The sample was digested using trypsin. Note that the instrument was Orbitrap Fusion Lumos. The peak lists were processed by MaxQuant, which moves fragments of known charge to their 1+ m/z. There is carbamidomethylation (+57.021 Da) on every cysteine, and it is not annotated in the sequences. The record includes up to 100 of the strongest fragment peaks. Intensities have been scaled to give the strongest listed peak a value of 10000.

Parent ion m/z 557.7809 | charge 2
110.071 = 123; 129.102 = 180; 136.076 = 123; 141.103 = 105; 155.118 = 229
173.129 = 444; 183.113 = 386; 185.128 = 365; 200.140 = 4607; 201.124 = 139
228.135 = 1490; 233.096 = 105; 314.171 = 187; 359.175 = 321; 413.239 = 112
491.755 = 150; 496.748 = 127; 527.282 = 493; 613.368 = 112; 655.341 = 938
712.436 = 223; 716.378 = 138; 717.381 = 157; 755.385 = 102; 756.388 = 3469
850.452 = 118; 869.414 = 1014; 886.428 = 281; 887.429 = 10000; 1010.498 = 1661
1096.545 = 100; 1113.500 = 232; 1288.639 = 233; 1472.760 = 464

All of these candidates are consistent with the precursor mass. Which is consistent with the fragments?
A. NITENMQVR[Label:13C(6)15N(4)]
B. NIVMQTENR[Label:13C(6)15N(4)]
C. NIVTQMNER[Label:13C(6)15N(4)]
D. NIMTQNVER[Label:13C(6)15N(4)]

NIMTQNVER[Label:13C(6)15N(4)] (D). How many b and y ions does each candidate match? 3 for A, 3 for B, 4 for C and 9 for D.

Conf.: confident
Explained peaks:
ion	m/z
y7	887.43
a2	200.14
y6	756.39
b2	228.14
y7-H2O	869.41
y5	655.34
y4	527.28
y1	185.13
b3	359.18
y2	314.17
y8-H2O 2+	491.76
y3	413.24
internal MT	233.10